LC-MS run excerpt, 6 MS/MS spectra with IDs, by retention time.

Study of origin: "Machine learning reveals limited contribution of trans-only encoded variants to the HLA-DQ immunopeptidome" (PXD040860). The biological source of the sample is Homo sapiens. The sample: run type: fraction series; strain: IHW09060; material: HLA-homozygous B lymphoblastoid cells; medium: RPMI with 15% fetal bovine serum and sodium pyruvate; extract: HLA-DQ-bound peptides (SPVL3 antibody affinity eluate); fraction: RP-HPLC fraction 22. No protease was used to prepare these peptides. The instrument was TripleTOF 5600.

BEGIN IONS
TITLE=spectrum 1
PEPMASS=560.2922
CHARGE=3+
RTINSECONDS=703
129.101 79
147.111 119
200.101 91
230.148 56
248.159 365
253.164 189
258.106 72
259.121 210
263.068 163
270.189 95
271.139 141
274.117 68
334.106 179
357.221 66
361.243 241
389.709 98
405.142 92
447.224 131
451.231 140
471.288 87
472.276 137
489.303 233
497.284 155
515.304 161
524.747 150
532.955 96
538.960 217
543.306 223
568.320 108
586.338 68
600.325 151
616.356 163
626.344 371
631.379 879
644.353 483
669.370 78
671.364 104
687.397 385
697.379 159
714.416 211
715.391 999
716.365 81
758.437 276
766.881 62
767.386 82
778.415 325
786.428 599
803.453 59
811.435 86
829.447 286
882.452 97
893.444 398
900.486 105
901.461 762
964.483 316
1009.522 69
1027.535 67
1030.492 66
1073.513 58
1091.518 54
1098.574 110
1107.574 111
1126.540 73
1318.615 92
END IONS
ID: LRSWTAADM[Oxidation]AAQITK
Chance of being right: 0.99
Other contenders: none in contention
Fragment ions:
129.101,y1-H2O
147.111,y1
200.101,int(AQ)
230.148,y2-H2O
248.159,y2
253.164,b2-NH3
258.106,int(AAD)
263.068,int(DM[Oxidation])
270.189,b2
271.139,int(AAQ)
274.117,int(SW)
334.106,int(ADM[Oxidation])
357.221,b3
361.243,y3
389.709,y7++
405.142,int(AADM[Oxidation])
447.224,y8++
451.231,b8++
471.288,y4-H2O
472.276,y4-NH3
489.303,y4
515.304,a4
524.747,b9++
538.960,precursor-CH4SO+++
543.306,b4
616.356,a5
626.344,b5-H2O
631.379,y6
644.353,b5
687.397,a6
697.379,b6-H2O
714.416,y7-CH4SO
715.391,b6
716.365,b13++
758.437,a7
766.881,b14++
767.386,b14++ iso1
778.415,y7
786.428,b7
829.447,y8-CH4SO
893.444,y8
900.486,y9-CH4SO
901.461,b8
964.483,y9
1030.492,b9-H2O
1318.615,b12

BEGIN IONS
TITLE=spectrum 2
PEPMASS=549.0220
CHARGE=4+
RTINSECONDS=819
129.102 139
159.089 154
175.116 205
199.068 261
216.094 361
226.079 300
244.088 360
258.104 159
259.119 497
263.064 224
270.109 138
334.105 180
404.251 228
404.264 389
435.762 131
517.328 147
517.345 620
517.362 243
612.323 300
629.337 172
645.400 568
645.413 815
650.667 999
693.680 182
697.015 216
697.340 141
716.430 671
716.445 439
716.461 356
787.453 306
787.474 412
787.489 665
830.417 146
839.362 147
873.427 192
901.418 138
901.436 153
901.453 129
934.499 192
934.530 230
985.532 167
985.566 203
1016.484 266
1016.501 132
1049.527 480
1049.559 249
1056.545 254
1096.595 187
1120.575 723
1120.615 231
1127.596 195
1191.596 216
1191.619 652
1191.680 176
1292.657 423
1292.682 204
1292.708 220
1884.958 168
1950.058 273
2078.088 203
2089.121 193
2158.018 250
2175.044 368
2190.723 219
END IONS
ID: NEDLRSWTAADM[Oxidation]AAQITKR
Chance of being right: 0.99
Other contenders: none in contention
Fragment ions:
159.089,immonium W
175.116,y1
216.094,a2
226.079,b2-H2O
244.088,b2
258.104,int(AAD)
263.064,int(DM[Oxidation])
334.105,int(ADM[Oxidation])
404.264,y3
517.345,y4
612.323,y16+++
645.400,y5
650.667,y17+++
693.680,y18+++
697.340,b6-H2O
716.445,y6
787.474,y7
873.427,a7
901.418,b7
934.499,y8
985.532,y9-CH4SO
1049.527,y9
1120.575,y10
1191.619,y11
1292.657,y12

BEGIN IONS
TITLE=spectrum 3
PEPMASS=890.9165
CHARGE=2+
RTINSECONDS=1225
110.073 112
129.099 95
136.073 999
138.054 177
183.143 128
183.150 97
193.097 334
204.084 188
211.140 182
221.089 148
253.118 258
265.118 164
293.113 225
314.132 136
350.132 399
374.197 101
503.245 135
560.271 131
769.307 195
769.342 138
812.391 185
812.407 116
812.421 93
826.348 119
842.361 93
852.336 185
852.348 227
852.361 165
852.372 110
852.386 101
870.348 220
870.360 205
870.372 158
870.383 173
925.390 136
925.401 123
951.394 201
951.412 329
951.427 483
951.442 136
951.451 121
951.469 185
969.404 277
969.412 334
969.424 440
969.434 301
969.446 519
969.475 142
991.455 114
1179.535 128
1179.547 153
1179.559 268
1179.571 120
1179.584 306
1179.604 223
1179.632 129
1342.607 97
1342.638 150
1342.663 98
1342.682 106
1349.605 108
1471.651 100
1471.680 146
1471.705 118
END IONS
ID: DSGDGVTHTVPIYEGYA
Chance of being right: 0.90
Other contenders: none in contention
Fragment ions:
110.073,immonium H
136.073,immonium Y
253.118,y2
350.132,int(YEG)
503.245,int(PIYE)
560.271,int(PIYEG)
769.307,b8
812.391,y7
842.361,a9
852.348,b9-H2O
870.360,b9
951.412,b10-H2O
969.424,b10
1179.559,b12
1342.638,b13
1471.680,b14

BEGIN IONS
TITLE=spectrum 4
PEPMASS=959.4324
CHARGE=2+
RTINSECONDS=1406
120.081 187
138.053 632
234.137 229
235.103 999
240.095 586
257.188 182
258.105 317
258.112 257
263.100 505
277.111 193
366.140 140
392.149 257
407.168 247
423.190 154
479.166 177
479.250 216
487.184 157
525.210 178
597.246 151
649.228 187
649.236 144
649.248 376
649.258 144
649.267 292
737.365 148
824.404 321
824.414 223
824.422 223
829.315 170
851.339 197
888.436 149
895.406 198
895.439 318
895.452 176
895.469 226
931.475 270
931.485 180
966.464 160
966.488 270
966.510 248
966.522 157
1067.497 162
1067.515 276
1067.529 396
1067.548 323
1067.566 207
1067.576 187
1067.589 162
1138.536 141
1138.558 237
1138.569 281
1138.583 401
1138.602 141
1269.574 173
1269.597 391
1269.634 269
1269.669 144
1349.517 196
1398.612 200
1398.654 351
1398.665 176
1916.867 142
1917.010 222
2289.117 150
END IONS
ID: DFEQEMATAASSSSLEKS
Chance of being right: 0.99
Other contenders: none in contention
Fragment ions:
120.081,immonium F
234.137,y2
235.103,a2
263.100,b2
392.149,b3
649.248,b5
737.365,y7
824.404,y8
851.339,b7
895.439,y9
966.464,y10
1067.515,y11
1138.558,y12
1269.597,y13
1398.654,y14

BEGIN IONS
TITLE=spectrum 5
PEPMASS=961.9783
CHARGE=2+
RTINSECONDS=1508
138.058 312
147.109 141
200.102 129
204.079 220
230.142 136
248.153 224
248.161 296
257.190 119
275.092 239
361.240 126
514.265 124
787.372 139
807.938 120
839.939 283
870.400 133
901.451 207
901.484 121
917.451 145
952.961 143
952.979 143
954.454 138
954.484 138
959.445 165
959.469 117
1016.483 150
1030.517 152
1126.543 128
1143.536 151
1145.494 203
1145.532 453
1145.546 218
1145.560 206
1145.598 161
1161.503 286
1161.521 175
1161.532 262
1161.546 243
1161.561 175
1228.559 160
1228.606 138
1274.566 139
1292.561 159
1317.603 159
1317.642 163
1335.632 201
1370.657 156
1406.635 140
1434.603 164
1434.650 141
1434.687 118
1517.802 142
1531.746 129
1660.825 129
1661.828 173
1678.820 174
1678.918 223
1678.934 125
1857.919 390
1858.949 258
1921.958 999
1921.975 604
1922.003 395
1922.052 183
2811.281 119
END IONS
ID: EDLRSWTAADM[Oxidation]AAQITK
Chance of being right: 0.99
Other contenders: none in contention
Fragment ions:
147.109,y1
230.142,y2-H2O
248.161,y2
361.240,y3
514.265,b4
787.372,b6
807.938,y15-CH4SO++
839.939,y15++
870.400,b7-H2O
952.961,precursor-H2O++
959.469,b8
1030.517,b9
1145.532,b10
1228.559,b11-CH4SO
1274.566,b11-H2O
1292.561,b11
1370.657,b13-CH4SO
1406.635,a13
1434.650,b13
1660.825,y15-H2O
1661.828,y15-NH3
1678.820,y15

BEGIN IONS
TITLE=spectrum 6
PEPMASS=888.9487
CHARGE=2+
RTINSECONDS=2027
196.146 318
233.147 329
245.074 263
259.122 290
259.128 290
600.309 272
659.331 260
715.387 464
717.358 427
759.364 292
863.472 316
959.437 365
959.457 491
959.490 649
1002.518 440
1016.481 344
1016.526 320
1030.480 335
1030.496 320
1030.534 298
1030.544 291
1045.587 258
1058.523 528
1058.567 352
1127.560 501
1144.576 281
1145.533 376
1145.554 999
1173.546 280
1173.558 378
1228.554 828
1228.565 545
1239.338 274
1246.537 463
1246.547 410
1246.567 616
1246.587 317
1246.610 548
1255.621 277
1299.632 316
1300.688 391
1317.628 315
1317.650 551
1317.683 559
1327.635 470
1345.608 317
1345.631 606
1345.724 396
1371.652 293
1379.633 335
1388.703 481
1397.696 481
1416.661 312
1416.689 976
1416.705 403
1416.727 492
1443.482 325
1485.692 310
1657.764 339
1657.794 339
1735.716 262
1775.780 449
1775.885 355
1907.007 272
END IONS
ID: EDLRSWTAADTVAQIT
Chance of being right: 0.99
Other contenders: none in contention
Fragment ions:
233.147,y2
245.074,b2
959.457,b8
1030.496,b9
1145.533,b10
1228.554,b11-H2O
1246.567,b11
1246.587,y12-NH3
1317.650,a12
1327.635,b12-H2O
1345.631,b12
1416.689,b13
1657.794,b15